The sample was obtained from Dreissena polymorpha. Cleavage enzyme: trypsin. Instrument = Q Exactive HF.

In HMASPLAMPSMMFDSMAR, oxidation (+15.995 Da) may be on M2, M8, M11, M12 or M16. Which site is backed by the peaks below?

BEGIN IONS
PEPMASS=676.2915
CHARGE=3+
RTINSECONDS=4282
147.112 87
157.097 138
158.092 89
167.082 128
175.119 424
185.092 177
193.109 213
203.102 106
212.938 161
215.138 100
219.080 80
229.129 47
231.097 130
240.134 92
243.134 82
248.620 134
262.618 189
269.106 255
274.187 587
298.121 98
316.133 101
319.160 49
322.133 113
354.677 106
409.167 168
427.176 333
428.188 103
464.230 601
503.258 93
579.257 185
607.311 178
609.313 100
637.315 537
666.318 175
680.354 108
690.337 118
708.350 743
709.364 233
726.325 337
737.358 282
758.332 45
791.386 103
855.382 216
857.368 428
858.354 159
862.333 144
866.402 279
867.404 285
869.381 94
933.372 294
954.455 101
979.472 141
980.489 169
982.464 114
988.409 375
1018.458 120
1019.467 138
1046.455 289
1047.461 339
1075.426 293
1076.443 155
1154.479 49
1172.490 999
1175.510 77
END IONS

The signal assigned to y8 at 988.409, y9 at 1075.426 and y10 at 1172.490 is compatible with M8 and not with M11. M8, not M12, is consistent with y7 at 857.368, y8 at 988.409 and y10 at 1172.490. b4 at 427.176, b6 at 637.315 and b7 at 708.350 can be explained by M8 but not by M2. The modification is placed on M8, which gives HMASPLAM(+15.99)PSMMFDSMAR.

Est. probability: 99%
Peak annotations:
internal SP-CO	157.10
y1-NH3	158.09
internal SP-H2O	167.08
y1	175.12
internal SP	185.09
internal AM(+15.99)	219.08
y2-NH3	229.13
b5++	262.62
b2	269.11
internal AM(+15.99)P	316.13
b6++	319.16
b3-H2O	322.13
b7++	354.68
b4-H2O	409.17
b4	427.18
b8++	428.19
y4	464.23
y5	579.26
b6	637.32
a7	680.35
b7-H2O	690.34
b7	708.35
y6	726.33
b8-CH4SO	791.39
b8	855.38
y7	857.37
y8	988.41
y9	1075.43
y10-H2O	1154.48
y10	1172.49